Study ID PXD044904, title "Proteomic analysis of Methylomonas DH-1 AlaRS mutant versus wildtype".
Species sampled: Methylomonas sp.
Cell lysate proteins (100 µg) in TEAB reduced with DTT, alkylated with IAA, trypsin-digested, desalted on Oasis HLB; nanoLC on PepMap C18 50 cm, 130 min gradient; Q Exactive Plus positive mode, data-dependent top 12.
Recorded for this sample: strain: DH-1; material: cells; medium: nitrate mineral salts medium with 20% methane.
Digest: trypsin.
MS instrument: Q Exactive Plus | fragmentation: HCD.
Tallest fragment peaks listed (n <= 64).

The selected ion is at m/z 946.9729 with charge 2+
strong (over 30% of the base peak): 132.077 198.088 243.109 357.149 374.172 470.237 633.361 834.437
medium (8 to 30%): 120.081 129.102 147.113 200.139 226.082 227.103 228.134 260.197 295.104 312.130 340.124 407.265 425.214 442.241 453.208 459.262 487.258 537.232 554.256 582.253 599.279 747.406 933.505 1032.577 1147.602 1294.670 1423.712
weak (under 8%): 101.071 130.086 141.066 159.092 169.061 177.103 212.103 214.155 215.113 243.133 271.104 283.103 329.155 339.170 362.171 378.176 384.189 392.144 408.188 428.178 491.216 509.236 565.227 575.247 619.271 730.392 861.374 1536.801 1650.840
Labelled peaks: 147.11 [y1 +K], 260.20 [y2 +L], 407.27 [y3 +F], 633.36 [y5 +PE], 747.41 [y6 +N], 834.44 [y7 +S], 933.51 [y8 +V], 1032.58 [y9 +V], 1147.60 [y10 +D], 1294.67 [y11 +F], 1423.71 [y12 +E], 1536.80 [y13 +L], 1650.84 [y14 +N], 243.11 [b2 +[+57.0215]-GQ], 357.15 [b3 +N], 470.24 [b4 +L], 599.28 [b5 +E], 861.37 [b7 +FD], 129.10 [y1-H2O], 130.09 [y1-NH3], 226.08 [b2-NH3], 340.12 [b3-NH3], 453.21 [b4-NH3], 582.25 [b5-NH3], 215.11 [a2], 329.16 [a3], 442.24 [a4], 200.14 [internal NL-CO], 212.10 [internal NP], 227.10 [internal PE], 228.13 [internal NL], 243.13 [internal LE], 362.17 [internal FDV], 374.17 [internal PEF], 392.14 [internal EFD], 428.18 [internal SNPE], 487.26 [internal PEFL], 491.22 [internal EFDV], 101.07 [immonium Q], 120.08 [immonium F]
Candidate sequences:
1) [+57.0215]-GQNLEFDVVSNPEFLK	possible
Measured neutral mass: 1891.931 Da